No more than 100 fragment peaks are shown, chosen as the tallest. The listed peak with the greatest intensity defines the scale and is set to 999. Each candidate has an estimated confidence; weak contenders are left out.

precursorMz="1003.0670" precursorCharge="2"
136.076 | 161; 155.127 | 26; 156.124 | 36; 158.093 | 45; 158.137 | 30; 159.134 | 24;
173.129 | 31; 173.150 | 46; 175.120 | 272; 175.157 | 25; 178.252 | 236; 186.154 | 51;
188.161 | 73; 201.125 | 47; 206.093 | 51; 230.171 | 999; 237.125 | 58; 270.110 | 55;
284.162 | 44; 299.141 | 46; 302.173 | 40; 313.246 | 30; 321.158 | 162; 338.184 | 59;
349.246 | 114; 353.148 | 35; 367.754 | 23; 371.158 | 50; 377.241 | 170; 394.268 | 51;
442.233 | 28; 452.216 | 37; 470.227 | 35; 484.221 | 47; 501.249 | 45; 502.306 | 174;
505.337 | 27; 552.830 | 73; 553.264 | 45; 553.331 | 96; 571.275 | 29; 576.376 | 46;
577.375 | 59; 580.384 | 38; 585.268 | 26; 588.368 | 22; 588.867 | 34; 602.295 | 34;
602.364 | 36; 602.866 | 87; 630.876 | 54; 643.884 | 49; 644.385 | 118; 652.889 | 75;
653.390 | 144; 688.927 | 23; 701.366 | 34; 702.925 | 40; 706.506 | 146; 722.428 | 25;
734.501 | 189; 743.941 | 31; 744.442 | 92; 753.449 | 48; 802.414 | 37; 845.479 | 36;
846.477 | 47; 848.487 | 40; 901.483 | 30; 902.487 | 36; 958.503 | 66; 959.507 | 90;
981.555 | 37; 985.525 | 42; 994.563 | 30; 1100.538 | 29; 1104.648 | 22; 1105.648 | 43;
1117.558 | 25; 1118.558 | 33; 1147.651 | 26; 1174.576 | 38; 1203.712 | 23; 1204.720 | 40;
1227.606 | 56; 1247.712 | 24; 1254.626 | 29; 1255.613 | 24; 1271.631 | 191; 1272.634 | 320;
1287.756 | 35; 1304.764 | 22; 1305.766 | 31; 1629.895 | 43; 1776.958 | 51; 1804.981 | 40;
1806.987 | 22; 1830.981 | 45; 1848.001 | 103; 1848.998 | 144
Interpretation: [TMT6plex]-FK[TMT6plex]PGDTVTVTYYR
Assignment confidence: secure
Modified residues: a TMT 6/10/11-plex tag on the N-terminus and a TMT 6/10/11-plex tag on K2; Formula: C88[13C]8H147N19[15N]2O25; Matched intensity: 51%; Bonds covered: 11 of 12; Protein: 2-alkenal reductase (Dhaf_4915, B8G0H3); Organism: Desulfitobacterium hafniense; Measured neutral mass: 2004.119 Da; Residues the ladder does not order: D5-T6
Annotation: imm. Y at 136.076, y1-NH3 at 158.093, y1 at 175.120, tag ion at 230.171, internal PGD at 270.110, internal TVT-H2O at 284.162, internal TVT at 302.173, y2-NH3 at 321.158, y2 at 338.184, a1 at 349.246, internal PGDT at 371.158, b1 at 377.241, internal PGDTV at 470.227, y3-NH3 at 484.221, y3 at 501.249, b6++ at 552.830, b6++ isotope at 553.331, internal PGDTVT at 571.275, y4-NH3 at 585.268, y4 at 602.295, b7++ at 602.364, b8-H2O++ at 643.884, b8++ at 652.889, y5 at 701.366, a2 at 706.506, b2 at 734.501, b10-H2O++ at 743.941, y6 at 802.414, y7 at 901.483, parent-NH3++ at 994.563, y9-NH3 at 1100.538, b6 at 1104.648, y9 at 1117.558, y9 isotope at 1118.558, y10 at 1174.576, b7 at 1203.712, y11 at 1271.631, b8 at 1304.764, b8 isotope at 1305.766

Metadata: Origin (species): Desulfitobacterium hafniense DCB-2. Recorded for this sample: strain: DCB-2; material: cells; extract: OFF-Gel peptide fraction; fraction: 12. Proteolysis was carried out with trypsin. Tandem mass spectra were obtained on Orbitrap Fusion Lumos by means of HCD fragmentation.